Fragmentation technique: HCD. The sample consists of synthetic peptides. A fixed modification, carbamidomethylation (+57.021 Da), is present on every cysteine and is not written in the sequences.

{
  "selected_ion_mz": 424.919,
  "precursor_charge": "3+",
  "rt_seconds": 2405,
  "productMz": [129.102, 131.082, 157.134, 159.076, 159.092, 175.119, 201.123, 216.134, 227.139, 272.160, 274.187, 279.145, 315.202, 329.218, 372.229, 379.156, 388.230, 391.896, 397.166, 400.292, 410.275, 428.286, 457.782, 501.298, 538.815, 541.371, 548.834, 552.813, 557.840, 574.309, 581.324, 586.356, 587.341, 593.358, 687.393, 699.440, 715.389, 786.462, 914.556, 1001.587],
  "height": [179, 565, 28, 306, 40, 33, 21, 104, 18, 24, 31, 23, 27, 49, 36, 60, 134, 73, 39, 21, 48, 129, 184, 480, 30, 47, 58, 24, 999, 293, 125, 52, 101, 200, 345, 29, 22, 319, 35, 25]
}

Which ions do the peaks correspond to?
  175.12 y1
  274.19 y2
  388.23 y3
  574.31 y4
  687.39 y5
  786.46 y6
  914.56 y7
  457.78 y7^2+
  1001.59 y8
  501.30 y8^2+
  557.84 y9^2+
  372.23 y9^3+
  593.36 y10^2+
  159.08 b2
  272.16 b3
  586.36 b6
  699.44 b7
  279.15 y4-NH3^2+
  548.83 y9-H2O^2+
  131.08 a2
  201.12 internal LS
  216.13 internal SK
  315.20 internal SKV
  329.22 internal LSK
  428.29 internal LSKV
  159.09 imm W

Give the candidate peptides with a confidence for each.
SALSKVLWNVR [99%]